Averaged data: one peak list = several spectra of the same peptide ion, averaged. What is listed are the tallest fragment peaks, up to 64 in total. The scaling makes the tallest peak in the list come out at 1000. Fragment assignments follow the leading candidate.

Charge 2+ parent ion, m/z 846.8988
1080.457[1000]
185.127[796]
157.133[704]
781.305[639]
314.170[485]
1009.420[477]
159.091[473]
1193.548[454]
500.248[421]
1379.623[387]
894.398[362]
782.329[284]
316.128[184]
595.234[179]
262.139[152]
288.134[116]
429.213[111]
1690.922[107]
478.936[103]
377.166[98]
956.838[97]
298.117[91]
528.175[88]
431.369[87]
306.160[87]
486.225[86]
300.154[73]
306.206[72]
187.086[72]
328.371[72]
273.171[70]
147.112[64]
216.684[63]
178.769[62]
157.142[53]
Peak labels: 147.112 y1 +K | 262.139 y2 +D | 377.166 y3 +D | 781.305 y5 +W[+15.9949]W[+15.9949] | 894.398 y6 +I | 1009.420 y7 +D | 1080.457 y8 +A | 1193.548 y9 +L | 1379.623 y10 +W | 185.127 b2 +AL | 314.170 b3 +E | 500.248 b4 +W | 157.133 a2 | 288.134 internal EW-CO | 298.117 internal EW-H2O | 300.154 internal LAD | 316.128 internal EW | 429.213 internal LEW | 159.091 W immonium
ID: ALEWLADIW[+15.9949]W[+15.9949]DDK, almost certain, 99%
PTMs: oxidation on W9 and oxidation on W10
Elemental formula: C80H109N17O24
Monoisotopic mass: 1691.7831 Da
Share of listed intensity explained: 82%

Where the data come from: The fragmentation method was HCD.